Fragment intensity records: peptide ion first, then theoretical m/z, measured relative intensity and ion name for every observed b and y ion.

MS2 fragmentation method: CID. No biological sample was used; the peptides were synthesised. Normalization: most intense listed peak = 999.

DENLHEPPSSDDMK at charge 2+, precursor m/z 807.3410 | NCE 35
245.077 13 b2
278.153 67 y2
359.120 46 b3
390.166 1 y7 2+
393.180 29 y3
418.183 5 b7 2+
466.709 4 b8 2+
472.204 28 b4
503.213 6 y9 2+
508.207 11 y4
510.225 3 b9 2+
553.741 5 b10 2+
571.743 55 y10 2+
595.239 26 y5
609.263 157 b5
611.255 8 b11 2+
628.285 26 y11 2+
668.768 13 b12 2+
682.271 41 y6
685.306 73 y12 2+
738.305 720 b6
749.828 143 y13 2+
779.324 61 y7
835.358 29 b7
876.377 999 y8
932.411 14 b8
1005.419 178 y9
1019.443 24 b9
1106.475 17 b10
1142.478 163 y10
1221.502 51 b11
1255.562 12 y11
1336.529 194 b12
1369.605 12 y12
1467.569 48 b13

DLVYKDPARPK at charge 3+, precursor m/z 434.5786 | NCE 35
147.113 1 y1
229.118 156 b2
236.156 1 y4 2+
244.166 11 y2
284.682 999 y5 2+
310.176 1 b5 2+
328.187 38 b3
342.195 10 y6 2+
367.690 6 b6 2+
400.267 20 y3
406.243 33 y7 2+
416.216 5 b7 2+
451.735 1 b8 2+
471.304 46 y4
487.775 348 y8 2+
491.250 6 b4
529.785 12 b9 2+
537.309 735 y9 2+
568.357 56 y5
578.311 6 b10 2+
593.851 5 y10 2+
619.345 10 b5
683.383 20 y6
734.372 368 b6
811.478 2 y7
831.425 2 b7

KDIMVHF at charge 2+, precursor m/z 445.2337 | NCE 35
166.086 113 y1
244.129 55 b2
267.131 1 y4 2+
294.165 4 b5 2+
303.145 333 y2
323.673 10 y5 2+
357.213 54 b3
362.694 999 b6 2+
381.186 17 y6 2+
402.214 91 y3
488.254 41 b4
533.254 136 y4
587.322 448 b5
646.338 346 y5
724.381 219 b6
761.365 935 y6

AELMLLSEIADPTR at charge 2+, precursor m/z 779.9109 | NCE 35
276.167 10 y2
314.171 25 b3
373.219 554 y3
401.209 1 y7 2+
444.725 2 y8 2+
445.212 24 b4
488.246 999 y4
501.267 1 y9 2+
558.296 84 b5
559.283 322 y5
623.329 6 y11 2+
671.380 202 b6
672.367 253 y6
679.871 39 y12 2+
744.392 1 y13 2+
758.412 81 b7
801.410 126 y7
887.454 127 b8
888.442 392 y8
1000.538 248 b9
1001.526 289 y9
1071.575 841 b10
1114.610 81 y10
1186.602 292 b11
1245.651 26 y11
1283.655 4 b12
1358.735 10 y12
1384.703 17 b13

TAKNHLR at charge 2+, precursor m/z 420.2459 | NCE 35
173.092 126 b2
175.119 352 y1
208.119 7 b4 2+
270.156 70 y4 2+
288.203 235 y2
301.187 66 b3
333.190 52 b6 2+
334.204 927 y5 2+
369.722 487 y6 2+
415.230 105 b4
425.262 162 y3
539.305 999 y4
552.289 126 b5
665.373 219 b6
667.400 463 y5
738.437 5 y6

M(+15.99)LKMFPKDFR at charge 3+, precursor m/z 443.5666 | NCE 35
175.119 105 y1
195.114 6 b3 2+
219.111 28 y3 2+
261.127 54 b2
283.158 25 y4 2+
322.187 999 y2
331.685 383 y5 2+
334.169 25 b5 2+
382.695 22 b6 2+
389.222 34 b3
405.219 93 y6 2+
437.214 355 y3
446.743 19 b7 2+
470.739 267 y7 2+
504.256 923 b8 2+
520.262 65 b4
534.787 467 y8 2+
565.309 164 y4
577.790 45 b9 2+
591.329 140 y9 2+
662.362 166 y5
667.331 243 b5
764.383 17 b6
809.430 33 y6
892.478 1 b7
940.471 17 y7

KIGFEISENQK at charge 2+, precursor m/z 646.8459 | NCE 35
242.186 141 b2
275.171 66 y2
288.163 11 b5 2+
299.208 57 b3
303.148 10 y5 2+
388.221 32 b7 2+
389.214 385 y3
424.211 13 y7 2+
446.276 152 b4
509.764 41 b9 2+
518.257 213 y4
526.256 16 y9 2+
573.793 142 b10 2+
575.319 310 b5
582.798 230 y10 2+
605.289 999 y5